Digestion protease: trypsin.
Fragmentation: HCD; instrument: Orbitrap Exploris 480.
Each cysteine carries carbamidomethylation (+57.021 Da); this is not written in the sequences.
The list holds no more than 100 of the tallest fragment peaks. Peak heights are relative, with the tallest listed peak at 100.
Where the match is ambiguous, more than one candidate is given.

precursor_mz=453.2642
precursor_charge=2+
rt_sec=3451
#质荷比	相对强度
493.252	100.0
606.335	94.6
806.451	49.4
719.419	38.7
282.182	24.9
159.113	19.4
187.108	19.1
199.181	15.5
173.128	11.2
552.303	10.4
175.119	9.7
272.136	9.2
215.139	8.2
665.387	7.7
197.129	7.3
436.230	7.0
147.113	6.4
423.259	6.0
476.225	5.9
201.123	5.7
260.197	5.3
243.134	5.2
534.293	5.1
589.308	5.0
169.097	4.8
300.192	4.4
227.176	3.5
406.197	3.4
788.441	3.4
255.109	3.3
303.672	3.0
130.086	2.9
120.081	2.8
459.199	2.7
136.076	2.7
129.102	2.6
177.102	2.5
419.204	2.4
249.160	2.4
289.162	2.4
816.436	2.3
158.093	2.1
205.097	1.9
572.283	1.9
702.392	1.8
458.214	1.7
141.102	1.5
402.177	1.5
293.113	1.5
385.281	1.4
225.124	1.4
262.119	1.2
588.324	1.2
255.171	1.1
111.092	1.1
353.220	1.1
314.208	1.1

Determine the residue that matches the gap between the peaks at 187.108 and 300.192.
Gap 113.084: leucine or isoleucine (L/I), residue mass 113.084.

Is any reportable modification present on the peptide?
No, nothing to report.

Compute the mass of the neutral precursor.
Result 904.514 Da; calc: (m/z − 1.00728) × 2.

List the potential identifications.
VSIIGFNR
Est. probability: 0.99

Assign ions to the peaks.
120.081: Imm-F, 158.093: y(1)-NH3, 159.113: a(2), 169.097: b(2)-H2O, 173.128: int. SI-CO, 175.119: y(1), 177.102: int. GF-CO, 187.108: b(2), 199.181: int. II-CO, 201.123: int. SI, 205.097: int. GF, 227.176: int. II, 262.119: int. FN, 272.136: y(2)-NH3, 282.182: b(3)-H2O, 289.162: y(2), 300.192: b(3), 303.672: y(5)++, 314.208: int. SII, 419.204: y(3)-NH3, 436.230: y(3), 476.225: y(4)-NH3, 493.252: y(4), 589.308: y(5)-NH3, 606.335: y(5), 702.392: y(6)-NH3, 719.419: y(6), 788.441: y(7)-H2O, 806.451: y(7)

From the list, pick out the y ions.
y1, y2, y3, y4, y5, y6 and y7.

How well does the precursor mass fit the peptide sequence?
Error +0.9 ppm vs. calculated m/z 453.2638.